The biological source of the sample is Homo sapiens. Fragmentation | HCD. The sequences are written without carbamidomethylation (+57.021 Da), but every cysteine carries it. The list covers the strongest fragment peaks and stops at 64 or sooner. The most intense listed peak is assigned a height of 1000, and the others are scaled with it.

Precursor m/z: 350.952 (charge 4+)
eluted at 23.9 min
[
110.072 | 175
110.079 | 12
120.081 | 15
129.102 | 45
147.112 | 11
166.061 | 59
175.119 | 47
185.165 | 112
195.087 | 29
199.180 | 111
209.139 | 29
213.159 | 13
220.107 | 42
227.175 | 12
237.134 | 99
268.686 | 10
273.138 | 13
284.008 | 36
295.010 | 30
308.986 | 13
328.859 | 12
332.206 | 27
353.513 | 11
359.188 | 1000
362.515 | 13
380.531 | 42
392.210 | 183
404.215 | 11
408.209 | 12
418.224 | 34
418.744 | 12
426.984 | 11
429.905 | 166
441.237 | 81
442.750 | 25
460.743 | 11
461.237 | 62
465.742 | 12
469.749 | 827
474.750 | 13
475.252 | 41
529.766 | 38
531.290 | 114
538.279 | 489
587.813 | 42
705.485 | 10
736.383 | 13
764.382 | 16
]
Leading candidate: LLVHGGHRPSTAR
Probability: 99%
Also possible: none
Mods: none; Formula: C60H101N23O16; Intensity explained: 86%; Backbone bonds with an ion: 7 of 12; Taxon: Homo sapiens
What each peak is:
[
110.072 | 175 immonium H
110.079 | 12 unassigned
120.081 | 15 unassigned
129.102 | 45 unassigned
147.112 | 11 unassigned
166.061 | 59 unassigned
175.119 | 47 y1
185.165 | 112 internal LV-CO
195.087 | 29 internal HG
199.180 | 111 a2
209.139 | 29 internal VH-CO
213.159 | 13 internal LV
220.107 | 42 unassigned
227.175 | 12 b2
237.134 | 99 internal VH
268.686 | 10 unassigned
273.138 | 13 unassigned
284.008 | 36 unassigned
295.010 | 30 unassigned
308.986 | 13 unassigned
328.859 | 12 unassigned
332.206 | 27 unassigned
353.513 | 11 unassigned
359.188 | 1000 y10^3
362.515 | 13 unassigned
380.531 | 42 unassigned
392.210 | 183 y11^3
404.215 | 11 y7-NH3^2
408.209 | 12 internal GGHR
418.224 | 34 unassigned
418.744 | 12 unassigned
426.984 | 11 unassigned
429.905 | 166 y12^3
441.237 | 81 y8^2
442.750 | 25 unassigned
460.743 | 11 y9-H2O^2
461.237 | 62 y9-NH3^2
465.742 | 12 unassigned
469.749 | 827 y9^2
474.750 | 13 unassigned
475.252 | 41 unassigned
529.766 | 38 y10-NH3^2
531.290 | 114 y5
538.279 | 489 y10^2
587.813 | 42 y11^2
705.485 | 10 unassigned
736.383 | 13 unassigned
764.382 | 16 unassigned
]